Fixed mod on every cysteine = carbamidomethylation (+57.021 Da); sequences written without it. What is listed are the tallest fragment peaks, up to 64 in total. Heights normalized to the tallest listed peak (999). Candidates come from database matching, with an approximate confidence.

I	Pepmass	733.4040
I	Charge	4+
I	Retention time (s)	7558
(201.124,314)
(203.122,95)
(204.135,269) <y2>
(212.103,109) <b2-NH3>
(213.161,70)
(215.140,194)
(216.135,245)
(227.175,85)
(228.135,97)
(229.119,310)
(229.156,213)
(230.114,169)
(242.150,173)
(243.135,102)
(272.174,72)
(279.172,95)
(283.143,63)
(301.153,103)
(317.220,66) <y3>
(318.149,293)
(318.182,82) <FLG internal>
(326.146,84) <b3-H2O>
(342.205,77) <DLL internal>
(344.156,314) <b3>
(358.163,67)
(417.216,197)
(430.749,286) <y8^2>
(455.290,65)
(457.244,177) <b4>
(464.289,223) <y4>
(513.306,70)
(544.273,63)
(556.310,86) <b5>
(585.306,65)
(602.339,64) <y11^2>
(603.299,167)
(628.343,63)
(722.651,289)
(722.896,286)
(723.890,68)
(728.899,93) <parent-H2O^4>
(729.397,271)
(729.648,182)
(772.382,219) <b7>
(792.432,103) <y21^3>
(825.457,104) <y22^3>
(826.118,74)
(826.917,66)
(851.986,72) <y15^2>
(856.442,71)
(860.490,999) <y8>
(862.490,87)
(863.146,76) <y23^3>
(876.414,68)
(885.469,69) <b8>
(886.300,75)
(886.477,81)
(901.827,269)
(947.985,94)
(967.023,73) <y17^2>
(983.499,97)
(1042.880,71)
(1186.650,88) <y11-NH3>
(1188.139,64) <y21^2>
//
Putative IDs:
1) [+43.0058]-GKDLVTDLLTEKELEQSKPALDFLGK | tentative, 40%
2) anything else | tentative, 60%

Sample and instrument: Material from Nematostella vectensis was analysed. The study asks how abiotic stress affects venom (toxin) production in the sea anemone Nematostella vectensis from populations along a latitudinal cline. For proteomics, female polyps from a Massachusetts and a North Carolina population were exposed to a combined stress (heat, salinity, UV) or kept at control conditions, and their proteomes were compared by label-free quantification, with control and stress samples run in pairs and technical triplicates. Cleaved with trypsin. How were the spectra acquired? On Q Exactive, using HCD.